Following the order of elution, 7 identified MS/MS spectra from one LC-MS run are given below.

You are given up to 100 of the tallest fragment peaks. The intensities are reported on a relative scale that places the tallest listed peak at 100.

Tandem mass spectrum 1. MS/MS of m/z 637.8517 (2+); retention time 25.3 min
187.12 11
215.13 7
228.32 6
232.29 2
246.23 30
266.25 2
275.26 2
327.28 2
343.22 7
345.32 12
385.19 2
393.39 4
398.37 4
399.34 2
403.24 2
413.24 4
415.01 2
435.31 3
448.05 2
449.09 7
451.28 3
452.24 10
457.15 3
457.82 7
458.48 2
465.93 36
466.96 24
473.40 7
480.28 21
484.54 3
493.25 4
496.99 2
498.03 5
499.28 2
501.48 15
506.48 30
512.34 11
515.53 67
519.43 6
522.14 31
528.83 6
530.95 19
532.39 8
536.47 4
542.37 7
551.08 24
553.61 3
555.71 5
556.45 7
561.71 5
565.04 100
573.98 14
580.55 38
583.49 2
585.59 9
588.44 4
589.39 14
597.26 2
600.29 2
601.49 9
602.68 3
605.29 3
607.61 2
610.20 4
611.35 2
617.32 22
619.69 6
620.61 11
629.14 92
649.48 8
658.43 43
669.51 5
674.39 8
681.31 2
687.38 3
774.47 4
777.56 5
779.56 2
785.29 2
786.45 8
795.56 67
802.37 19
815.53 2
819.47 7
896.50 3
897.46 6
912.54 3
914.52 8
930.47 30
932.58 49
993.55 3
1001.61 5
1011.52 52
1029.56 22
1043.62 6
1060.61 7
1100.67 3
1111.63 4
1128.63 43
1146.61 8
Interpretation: DVQHHGQKVVK
Probability correct: 99%
Modifications: none
Theoretical neutral mass: 1273.6891 Da
Precursor mass error: -0.2 ppm
Intensity explained: 68%
Ion assignments:
mz,ion
246.23,y2
345.32,y3
473.40,y4
601.49,y5
658.43,y6
795.56,y7
932.58,y8
1060.61,y9
530.95,y9++
580.55,y10++
215.13,b2
343.22,b3
480.28,b4
617.32,b5
674.39,b6
802.37,b7
930.47,b8
465.93,b8++
1029.56,b9
515.53,b9++
1128.63,b10
565.04,b10++
327.28,y3-H2O
914.52,y8-H2O
1043.62,y9-NH3
600.29,b5-NH3
912.54,b8-H2O
1011.52,b9-H2O
1111.63,b10-NH3
187.12,a2
452.24,a4
1001.61,a9
1100.67,a10
629.14,prec-H2O++
602.68,y5 isotope

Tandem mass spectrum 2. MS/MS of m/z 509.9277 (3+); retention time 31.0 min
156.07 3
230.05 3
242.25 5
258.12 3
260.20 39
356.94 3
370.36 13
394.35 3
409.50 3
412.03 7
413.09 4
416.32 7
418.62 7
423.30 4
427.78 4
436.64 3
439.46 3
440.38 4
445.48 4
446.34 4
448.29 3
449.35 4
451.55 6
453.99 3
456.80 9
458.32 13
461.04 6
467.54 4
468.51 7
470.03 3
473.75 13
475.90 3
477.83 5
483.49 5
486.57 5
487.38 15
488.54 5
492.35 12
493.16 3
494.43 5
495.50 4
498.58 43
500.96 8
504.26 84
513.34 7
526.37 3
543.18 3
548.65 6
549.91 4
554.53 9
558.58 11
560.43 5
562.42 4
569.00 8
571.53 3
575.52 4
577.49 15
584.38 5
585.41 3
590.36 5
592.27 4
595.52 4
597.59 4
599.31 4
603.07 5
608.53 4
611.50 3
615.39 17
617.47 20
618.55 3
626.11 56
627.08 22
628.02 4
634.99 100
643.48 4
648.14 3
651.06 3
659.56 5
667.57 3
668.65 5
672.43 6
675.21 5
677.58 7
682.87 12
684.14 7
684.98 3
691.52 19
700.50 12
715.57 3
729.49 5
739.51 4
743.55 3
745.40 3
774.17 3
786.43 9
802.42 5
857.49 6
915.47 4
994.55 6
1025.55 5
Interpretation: C[+57.0215]NHNTREIKDLK
Probability correct: 99%
Modifications: carbamidomethylation on C1
Theoretical neutral mass: 1526.7624 Da
Precursor mass error: -0.7 ppm
Intensity explained: 29%
Ion assignments:
mz,ion
260.20,y2
745.40,y6
558.58,y9++
412.03,b3
577.49,b9++
634.99,b10++
691.52,b11++
456.80,b7++ or y11+++
626.11,b10-H2O++ or b10-NH3++

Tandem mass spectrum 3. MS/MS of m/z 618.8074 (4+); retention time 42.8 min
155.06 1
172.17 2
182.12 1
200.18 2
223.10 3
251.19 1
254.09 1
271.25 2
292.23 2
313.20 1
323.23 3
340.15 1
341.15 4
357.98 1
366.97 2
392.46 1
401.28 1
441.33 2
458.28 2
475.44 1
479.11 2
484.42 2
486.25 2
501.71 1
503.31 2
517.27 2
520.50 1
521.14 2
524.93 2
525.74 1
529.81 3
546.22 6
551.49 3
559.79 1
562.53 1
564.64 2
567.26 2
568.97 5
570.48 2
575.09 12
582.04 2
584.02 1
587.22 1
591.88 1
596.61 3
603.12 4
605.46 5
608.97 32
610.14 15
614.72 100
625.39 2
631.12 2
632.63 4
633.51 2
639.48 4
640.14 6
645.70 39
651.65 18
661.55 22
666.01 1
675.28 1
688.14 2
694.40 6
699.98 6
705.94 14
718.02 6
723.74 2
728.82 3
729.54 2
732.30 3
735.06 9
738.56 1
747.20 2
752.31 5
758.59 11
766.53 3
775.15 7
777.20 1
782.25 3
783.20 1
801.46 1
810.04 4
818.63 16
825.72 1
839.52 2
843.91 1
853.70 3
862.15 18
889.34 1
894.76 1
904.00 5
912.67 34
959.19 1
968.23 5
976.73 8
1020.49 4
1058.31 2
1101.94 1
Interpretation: QAASYQTSSNLGKTTC[+57.0215]VLC[+57.0215]ARR
Probability correct: 99%
Modifications: carbamidomethylation on C16 and carbamidomethylation on C19
Theoretical neutral mass: 2471.2009 Da
Precursor mass error: -0.2 ppm
Intensity explained: 65%
Ion assignments:
mz,ion
661.55,y11++
718.02,y12++
775.15,y13++
818.63,y14++
862.15,y15++
575.09,y15+++
912.67,y16++
608.97,y16+++
976.73,y17++
651.65,y17+++
705.94,y18+++
735.06,y19+++
758.59,y20+++
341.15,b4-NH3
732.30,b7-H2O
1020.49,b10-H2O
172.17,a2
645.70,y17-H2O+++ or y17-NH3+++
614.72,prec-H2O++++

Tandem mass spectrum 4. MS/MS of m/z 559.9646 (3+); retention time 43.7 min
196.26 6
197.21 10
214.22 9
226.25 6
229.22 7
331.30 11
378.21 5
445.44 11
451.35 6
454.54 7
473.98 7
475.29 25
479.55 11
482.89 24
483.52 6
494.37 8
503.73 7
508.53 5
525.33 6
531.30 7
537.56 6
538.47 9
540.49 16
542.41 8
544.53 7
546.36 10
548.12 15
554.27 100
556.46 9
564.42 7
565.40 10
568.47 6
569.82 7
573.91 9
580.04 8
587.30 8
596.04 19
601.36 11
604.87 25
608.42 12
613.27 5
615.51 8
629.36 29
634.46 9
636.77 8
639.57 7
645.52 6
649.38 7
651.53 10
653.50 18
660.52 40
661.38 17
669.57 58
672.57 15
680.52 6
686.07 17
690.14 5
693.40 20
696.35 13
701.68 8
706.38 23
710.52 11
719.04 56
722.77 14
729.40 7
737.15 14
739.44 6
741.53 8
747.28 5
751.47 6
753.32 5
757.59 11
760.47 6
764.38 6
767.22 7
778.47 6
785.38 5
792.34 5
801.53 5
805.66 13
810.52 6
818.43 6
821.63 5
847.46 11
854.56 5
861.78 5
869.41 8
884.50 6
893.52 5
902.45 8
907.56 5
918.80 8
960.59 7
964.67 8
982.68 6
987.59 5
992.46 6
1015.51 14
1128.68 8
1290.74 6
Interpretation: QIVEEDGPHLDLGKK
Probability correct: 99%
Modifications: none
Theoretical neutral mass: 1676.8733 Da
Precursor mass error: -0.8 ppm
Intensity explained: 39%
Ion assignments:
mz,ion
810.52,y7
907.56,y8
964.67,y9
482.89,y9++
540.49,y10++
604.87,y11++
669.57,y12++
719.04,y13++
542.41,y5-H2O
596.04,y11-H2O++
660.52,y12-H2O++
696.35,b6-H2O
494.37,b9-H2O++
608.42,b11-H2O++
693.40,b13-H2O++
757.59,b14-H2O++
214.22,a2
445.44,y4 or y8-H2O++
554.27,prec-H2O+++

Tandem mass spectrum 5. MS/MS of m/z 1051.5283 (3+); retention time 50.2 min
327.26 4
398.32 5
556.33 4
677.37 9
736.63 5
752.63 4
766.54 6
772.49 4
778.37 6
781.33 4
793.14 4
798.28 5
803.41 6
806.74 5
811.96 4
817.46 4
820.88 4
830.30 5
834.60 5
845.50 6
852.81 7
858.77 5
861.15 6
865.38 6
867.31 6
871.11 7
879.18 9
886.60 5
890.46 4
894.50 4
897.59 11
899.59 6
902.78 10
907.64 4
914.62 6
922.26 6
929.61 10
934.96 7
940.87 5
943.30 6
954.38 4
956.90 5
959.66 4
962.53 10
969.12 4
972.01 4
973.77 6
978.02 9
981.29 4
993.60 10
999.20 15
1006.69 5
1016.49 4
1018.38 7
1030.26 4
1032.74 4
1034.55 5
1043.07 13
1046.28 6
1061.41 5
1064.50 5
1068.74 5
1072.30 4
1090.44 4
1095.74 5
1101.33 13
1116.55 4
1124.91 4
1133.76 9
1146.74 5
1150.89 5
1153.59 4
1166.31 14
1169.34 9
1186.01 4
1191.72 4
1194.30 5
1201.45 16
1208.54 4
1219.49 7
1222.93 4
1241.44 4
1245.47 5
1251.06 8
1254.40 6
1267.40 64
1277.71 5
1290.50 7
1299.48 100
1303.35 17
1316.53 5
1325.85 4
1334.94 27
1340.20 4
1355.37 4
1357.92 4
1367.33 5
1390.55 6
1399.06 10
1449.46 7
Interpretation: SAPTQAPVAETIETPEPVQSGM[+15.9949]VYRPPGAR
Probability correct: 85%
Modifications: oxidation on M22
Theoretical neutral mass: 3151.5608 Da
Precursor mass error: +0.7 ppm
Intensity explained: 30%
Ion assignments:
mz,ion
879.18,y16++
929.61,y17++
1101.33,y20++
1201.45,y22++
1299.48,y24++
1334.94,y25++
1399.06,y26++
999.20,y28+++
556.33,b6
1169.34,b23++
897.59,y8-H2O
1251.06,y23++ or b24++

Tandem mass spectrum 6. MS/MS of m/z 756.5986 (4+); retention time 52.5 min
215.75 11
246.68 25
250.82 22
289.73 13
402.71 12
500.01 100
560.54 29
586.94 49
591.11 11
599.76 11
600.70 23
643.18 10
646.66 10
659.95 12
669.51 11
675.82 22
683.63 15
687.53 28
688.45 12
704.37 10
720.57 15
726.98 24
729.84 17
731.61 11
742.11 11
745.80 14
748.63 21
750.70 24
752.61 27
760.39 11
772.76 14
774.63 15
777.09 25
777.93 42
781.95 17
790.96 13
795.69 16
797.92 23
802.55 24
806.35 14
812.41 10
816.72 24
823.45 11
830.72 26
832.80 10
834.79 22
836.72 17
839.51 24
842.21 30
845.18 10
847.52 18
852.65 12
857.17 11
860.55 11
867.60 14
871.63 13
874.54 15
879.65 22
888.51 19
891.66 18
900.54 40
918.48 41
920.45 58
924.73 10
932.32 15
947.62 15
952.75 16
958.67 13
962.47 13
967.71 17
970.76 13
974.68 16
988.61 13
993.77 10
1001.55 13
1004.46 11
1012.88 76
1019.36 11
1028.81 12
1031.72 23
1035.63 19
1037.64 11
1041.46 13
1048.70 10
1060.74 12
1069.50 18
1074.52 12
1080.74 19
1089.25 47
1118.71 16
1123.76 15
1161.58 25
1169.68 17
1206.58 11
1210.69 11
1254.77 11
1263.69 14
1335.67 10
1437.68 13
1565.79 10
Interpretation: C[+57.0215]IDIRLETC[+57.0215]YLKHDDEDC[+57.0215]TSPIGGR
Probability correct: 90%
Modifications: carbamidomethylation on C1, carbamidomethylation on C9 and carbamidomethylation on C18
Theoretical neutral mass: 3022.3583 Da
Precursor mass error: +2.3 ppm
Intensity explained: 16%
Ion assignments:
mz,ion
687.53,y7
847.52,y8
962.47,y9
1206.58,y11
729.84,y13++
932.32,y16++
900.54,b7
1001.55,b8
1161.58,b9
1437.68,b11
1565.79,b12
1031.72,b16++
1089.25,b17++
1074.52,y10-NH3
688.45,y7 isotope

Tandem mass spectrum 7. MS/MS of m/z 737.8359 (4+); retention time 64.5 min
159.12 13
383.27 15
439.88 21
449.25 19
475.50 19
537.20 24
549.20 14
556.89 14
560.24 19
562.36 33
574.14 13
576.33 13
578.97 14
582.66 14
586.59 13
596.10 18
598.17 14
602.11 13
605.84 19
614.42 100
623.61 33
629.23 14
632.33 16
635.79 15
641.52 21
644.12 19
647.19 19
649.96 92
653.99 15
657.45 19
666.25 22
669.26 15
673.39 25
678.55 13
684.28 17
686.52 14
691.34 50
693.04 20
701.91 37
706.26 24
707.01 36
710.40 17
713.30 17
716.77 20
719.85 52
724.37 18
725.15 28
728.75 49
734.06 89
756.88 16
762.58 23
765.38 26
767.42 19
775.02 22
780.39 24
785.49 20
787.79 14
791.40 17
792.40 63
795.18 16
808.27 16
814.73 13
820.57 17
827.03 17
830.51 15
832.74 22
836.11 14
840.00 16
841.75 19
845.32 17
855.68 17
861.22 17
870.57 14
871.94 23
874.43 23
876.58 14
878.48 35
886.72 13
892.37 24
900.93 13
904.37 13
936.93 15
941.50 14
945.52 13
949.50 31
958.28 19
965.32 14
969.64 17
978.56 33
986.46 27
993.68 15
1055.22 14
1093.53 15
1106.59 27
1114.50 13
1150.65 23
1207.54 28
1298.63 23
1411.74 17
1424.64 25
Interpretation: RGHDAPMIAYDAILGC[+57.0215]GGDWTELC[+57.0215]NR
Probability correct: 99%
Modifications: carbamidomethylation on C16 and carbamidomethylation on C24
Theoretical neutral mass: 2947.3164 Da
Precursor mass error: -0.6 ppm
Intensity explained: 37%
Ion assignments:
mz,ion
449.25,y3
562.36,y4
691.34,y5
792.40,y6
978.56,y7
1093.53,y8
1150.65,y9
1207.54,y10
684.28,y11++
1424.64,y12
537.20,b5
765.38,b7
383.27,b7++
878.48,b8
439.88,b8++
949.50,b9
475.50,b9++
556.89,b10++
614.42,b11++
1298.63,b12
649.96,b12++
1411.74,b13
791.40,b15++
719.85,b20+++
673.39,y5-H2O
159.12,imm W

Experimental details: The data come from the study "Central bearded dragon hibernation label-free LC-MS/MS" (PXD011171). The sample analysed here came from Pogona vitticeps. The proteins underwent trypsin digestion. Instrument: Orbitrap Fusion Lumos. Fragments were measured at unit resolution, so match them within 0.5 m/z.